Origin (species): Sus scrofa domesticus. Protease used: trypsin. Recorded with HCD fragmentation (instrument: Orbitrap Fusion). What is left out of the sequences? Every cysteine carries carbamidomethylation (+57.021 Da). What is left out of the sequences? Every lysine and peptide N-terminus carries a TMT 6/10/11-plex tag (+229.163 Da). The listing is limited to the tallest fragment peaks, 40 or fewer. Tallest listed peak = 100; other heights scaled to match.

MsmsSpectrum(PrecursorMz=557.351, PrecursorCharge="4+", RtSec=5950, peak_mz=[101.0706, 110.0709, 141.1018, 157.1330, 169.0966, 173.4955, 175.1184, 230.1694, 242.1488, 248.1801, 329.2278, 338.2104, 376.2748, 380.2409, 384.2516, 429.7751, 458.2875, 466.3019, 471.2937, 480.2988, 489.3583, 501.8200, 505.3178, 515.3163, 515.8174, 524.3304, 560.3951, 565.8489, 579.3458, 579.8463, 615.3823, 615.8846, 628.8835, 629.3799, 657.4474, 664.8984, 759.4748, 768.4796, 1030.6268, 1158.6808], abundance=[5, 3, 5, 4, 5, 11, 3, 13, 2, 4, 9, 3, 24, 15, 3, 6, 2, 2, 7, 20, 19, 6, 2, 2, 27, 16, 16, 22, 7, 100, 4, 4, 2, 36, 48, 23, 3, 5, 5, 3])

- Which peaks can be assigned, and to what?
  imm Q (101.07) | PA-CO internal (141.10) | PA internal (169.10) | tag ion (230.17) | LQ internal (242.15) | y4++ (329.23) | y1 (376.27) | b3++ (380.24) | b4++ (429.78) | b5-H2O++ (471.29) | b5++ (480.30) | y2 (489.36) | b6++ (515.82) | y3 (560.40) | b7++ (579.85) | b8++ (629.38) | y4 (657.45) | b9++ (664.90) | b3 (759.47) | y5-NH3 (768.48) | b6 (1030.63) | b7 (1158.68)

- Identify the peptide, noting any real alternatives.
  KGDVTAQVALQPALK
Assignment confidence: almost certain, 99%